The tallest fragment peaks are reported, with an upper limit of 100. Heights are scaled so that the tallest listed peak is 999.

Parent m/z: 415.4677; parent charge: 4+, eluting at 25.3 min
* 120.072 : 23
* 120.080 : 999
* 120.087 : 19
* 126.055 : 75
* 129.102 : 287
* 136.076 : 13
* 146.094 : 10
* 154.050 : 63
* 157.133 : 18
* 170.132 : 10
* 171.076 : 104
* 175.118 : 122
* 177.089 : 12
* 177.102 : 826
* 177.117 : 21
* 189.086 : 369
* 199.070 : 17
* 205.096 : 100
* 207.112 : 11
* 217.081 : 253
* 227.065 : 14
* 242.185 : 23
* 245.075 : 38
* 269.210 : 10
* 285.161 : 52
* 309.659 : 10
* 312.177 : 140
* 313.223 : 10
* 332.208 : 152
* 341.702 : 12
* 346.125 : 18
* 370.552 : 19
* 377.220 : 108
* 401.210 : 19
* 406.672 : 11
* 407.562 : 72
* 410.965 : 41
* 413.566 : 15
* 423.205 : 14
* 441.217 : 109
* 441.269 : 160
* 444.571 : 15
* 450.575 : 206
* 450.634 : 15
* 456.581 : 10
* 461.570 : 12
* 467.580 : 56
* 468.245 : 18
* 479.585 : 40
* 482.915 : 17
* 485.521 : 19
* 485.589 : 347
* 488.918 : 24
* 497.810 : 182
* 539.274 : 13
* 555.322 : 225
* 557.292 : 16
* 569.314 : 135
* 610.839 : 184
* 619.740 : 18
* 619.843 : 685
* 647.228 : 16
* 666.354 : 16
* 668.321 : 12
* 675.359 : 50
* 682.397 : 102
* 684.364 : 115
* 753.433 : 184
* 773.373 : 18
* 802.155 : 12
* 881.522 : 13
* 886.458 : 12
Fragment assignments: 175.118 [y1+] | 312.177 [y2+] | 441.217 [y3+] | 569.314 [y4+] | 285.161 [y4++] | 682.397 [y5+] | 341.702 [y5++] | 753.433 [y6+] | 377.220 [y6++] | 881.522 [y7+] | 441.269 [y7++] | 497.810 [y8++] | 332.208 [y8+++] | 555.322 [y9++] | 370.552 [y9+++] | 619.843 [y10++] | 413.566 [y10+++] | 684.364 [y11++] | 456.581 [y11+++] | 485.589 [y12+++] | 401.210 [y13++++] | 205.096 [b2+] | 423.205 [y3-H2O+] | 610.839 [y10-H2O++] | 675.359 [y11-H2O++] | 647.228 [b6-H2O+] | 177.102 [a2+] | 410.965 [precursor-H2O++++] | 189.086 [int(SE-CO)] | 199.070 [int(SE-H2O)] | 217.081 [int(SE)] | 227.065 [int(ED-H2O)] | 242.185 [int(LK)] | 245.075 [int(ED)] | 313.223 [int(LKA)] | 346.125 [int(SEE)] | 120.080 [Imm-F]
Proposed sequence: GFSEEDLKAIKEHR
Conf.: almost certain, 99%
Alternatives: -
Theoretical neutral mass: 1657.8424 Da | Precursor error: -0.4 ppm | Intensity explained: 82% | Cleavages seen: 13 of 13 | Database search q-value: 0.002 | Neutral mass: 1657.842 Da | Order taken from the database: none

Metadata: Sample details: organism: Tityus metuendus; material: crude soluble venom; extract: multi-enzymatic limited digestion (trypsin, Glu-C, chymotrypsin); method: nanoLC-MS/MS, Q Exactive Plus, positive mode, DDA Top12. For these spectra the fragmentation method was HCD.